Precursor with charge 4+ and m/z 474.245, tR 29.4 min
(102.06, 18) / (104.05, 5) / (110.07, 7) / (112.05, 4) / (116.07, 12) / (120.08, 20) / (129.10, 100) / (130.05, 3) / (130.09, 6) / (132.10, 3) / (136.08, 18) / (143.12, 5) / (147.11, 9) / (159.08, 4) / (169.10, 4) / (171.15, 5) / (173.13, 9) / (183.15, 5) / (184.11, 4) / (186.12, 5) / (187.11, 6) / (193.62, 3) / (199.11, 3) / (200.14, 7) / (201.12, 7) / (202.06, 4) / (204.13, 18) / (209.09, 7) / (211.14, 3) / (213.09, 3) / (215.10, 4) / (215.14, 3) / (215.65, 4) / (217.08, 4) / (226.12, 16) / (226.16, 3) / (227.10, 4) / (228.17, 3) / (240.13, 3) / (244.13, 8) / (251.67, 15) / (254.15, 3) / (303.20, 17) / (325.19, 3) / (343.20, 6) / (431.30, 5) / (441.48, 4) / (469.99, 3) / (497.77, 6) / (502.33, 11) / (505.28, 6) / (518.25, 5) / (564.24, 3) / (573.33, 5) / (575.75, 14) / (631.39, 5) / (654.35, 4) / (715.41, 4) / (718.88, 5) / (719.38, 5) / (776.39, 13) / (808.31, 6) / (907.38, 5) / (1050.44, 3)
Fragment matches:
147.11 y1
204.13 y2
303.20 y3
431.30 y4
502.33 y5
251.67 y5 2+
631.39 y6
654.35 y11 2+
718.88 y12 2+
776.39 y13 2+
244.13 b2
343.20 b3
518.25 b8 2+
575.75 b9 2+
129.10 y1-H2O
130.09 y1-NH3
186.12 y2-H2O
187.11 y2-NH3
226.12 b2-H2O
227.10 b2-NH3
325.19 b3-H2O
469.99 parent-NH3 4+
564.24 int. ERYD
102.06 imm. E
136.08 imm. Y
719.38 y12 2+ isotope
Proposed sequence: DKVDEERYDLEAKVGK (0.99)
Modified residues: none | Chemical formula: C81H132N22O30 | Calculated mass: 1892.9480 Da | Explained intensity: 62% | Bonds covered: 12 of 15 | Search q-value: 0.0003 | From protein: Troponin I (B9VJM2) | Location: 69-84 | Precursor neutral mass: 1892.951 Da

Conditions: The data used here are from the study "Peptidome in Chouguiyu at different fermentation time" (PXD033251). Sample from Siniperca chuatsi. Conditions of this sample: material: fermented fish (Chouguiyu); treatment: spontaneous fermentation; time: 8 days fermentation; extract: peptide extract (0.01 M HCl, ethanol deproteinised). There was no protease digestion in this experiment. Instrument: Q Exactive HF (fragmentation by HCD).